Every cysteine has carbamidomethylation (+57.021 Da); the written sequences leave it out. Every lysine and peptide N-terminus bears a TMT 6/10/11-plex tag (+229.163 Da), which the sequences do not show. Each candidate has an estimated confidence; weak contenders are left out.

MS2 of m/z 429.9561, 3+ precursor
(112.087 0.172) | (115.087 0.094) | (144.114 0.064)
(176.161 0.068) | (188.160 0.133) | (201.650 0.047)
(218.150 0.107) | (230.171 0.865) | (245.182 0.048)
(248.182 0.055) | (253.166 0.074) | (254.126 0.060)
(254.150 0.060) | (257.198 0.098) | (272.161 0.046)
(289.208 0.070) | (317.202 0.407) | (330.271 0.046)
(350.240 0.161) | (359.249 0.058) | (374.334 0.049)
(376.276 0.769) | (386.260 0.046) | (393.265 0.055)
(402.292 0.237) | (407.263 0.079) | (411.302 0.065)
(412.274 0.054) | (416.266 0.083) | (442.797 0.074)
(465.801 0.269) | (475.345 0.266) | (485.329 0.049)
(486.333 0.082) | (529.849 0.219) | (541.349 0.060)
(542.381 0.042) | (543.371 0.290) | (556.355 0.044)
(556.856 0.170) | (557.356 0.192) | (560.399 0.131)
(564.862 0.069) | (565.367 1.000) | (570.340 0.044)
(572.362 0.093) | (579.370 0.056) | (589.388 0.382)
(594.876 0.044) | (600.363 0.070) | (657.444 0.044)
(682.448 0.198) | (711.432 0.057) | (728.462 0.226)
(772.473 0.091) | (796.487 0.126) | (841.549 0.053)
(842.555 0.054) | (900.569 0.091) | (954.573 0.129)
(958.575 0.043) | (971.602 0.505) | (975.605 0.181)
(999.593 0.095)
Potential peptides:
* SIIRNVK - 98%
Molecular formula: C52[13C]8H108N14[15N]2O14; Precursor mass error: +1.9 ppm; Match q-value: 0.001; Organism: Mus musculus; Neutral mass: 1286.846 Da; Residues the ladder does not order: none
Peak assignments: R-NH3 immonium (112.09) | whole tag (230.17) | a1 (289.21) | b1 (317.20) | b4(2+) (350.24) | y1-NH3 (359.25) | y1 (376.28) | a2 (402.29) | b5(2+) (407.26) | b2-H2O (412.27) | y2 (475.35) | y6(2+) (486.33) | b3 (543.37) | y3-NH3 (572.36) | y3 (589.39) | b4-NH3 (682.45) | y4-NH3 (728.46) | b5-NH3 (796.49) | y5-NH3 (841.55) | y5-NH3 isotope (842.56)

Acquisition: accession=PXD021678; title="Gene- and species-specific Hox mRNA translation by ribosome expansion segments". The analysed material came from Mus musculus. Sample details: strain: C3H/10T1/2; material: cell lysate; extract: 4xS1m aptamer RNA pulldown, RNase A eluate. Digestion protease: trypsin. Mass spectrometer: LTQ Orbitrap Elite. Fragmentation method: HCD.